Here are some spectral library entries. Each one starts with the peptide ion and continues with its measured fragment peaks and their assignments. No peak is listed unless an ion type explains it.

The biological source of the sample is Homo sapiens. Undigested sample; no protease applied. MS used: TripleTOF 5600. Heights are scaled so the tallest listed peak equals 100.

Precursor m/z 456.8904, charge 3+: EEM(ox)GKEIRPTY
136.08	33 immonium Y
182.08	23 y1+
241.08	7 b2-H2O+
380.17	8 y3+
388.12	18 b3-H2O+
450.88	29 precursor-H2O+++
482.26	41 y8++
486.23	33 b8-H2O++
536.28	32 y4+
555.79	12 y9++
585.28	100 b10-H2O++
649.36	19 y5+
702.27	20 b6-H2O+
778.41	15 y6+
1046.56	12 y9-CH4SO+
1110.56	44 y9+
1169.58	55 b10-H2O+
1221.59	7 y10-H2O+
1239.59	8 y10+
1368.65	73 precursor+
Est. probability: 0.99

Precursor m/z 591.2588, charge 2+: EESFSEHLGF
86.10	15 immonium L/I
110.07	54 immonium H
120.08	100 immonium F
223.10	22 y2+
231.10	83 a2+
241.08	69 b2-H2O+
259.09	24 b2+
328.12	24 b3-H2O+
336.13	29 int. SEH-H2O
336.19	16 y3+
354.14	65 int. SEH
467.22	32 int. SEHL
473.25	14 y4+
689.33	51 y6+
836.38	26 y7+
923.42	19 y8+
Est. probability: 0.99

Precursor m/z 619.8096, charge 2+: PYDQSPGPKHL
110.07	6 immonium H
136.08	6 immonium Y
233.13	33 a2+
251.15	4 y2-H2O+
261.12	5 b2+
269.16	22 y2+
283.18	5 int. GPK
376.15	9 b3+
380.22	9 y3-NH3+
494.30	6 y4+
545.27	5 b10-H2O++
551.33	4 y5+
591.24	6 b5+
648.38	22 y6+
735.41	5 y7+
863.47	4 y8+
960.48	3 y9-H2O+
970.46	3 b9+
978.50	8 y9+
1141.56	3 y10+
1238.61	100 precursor+
Est. probability: 0.99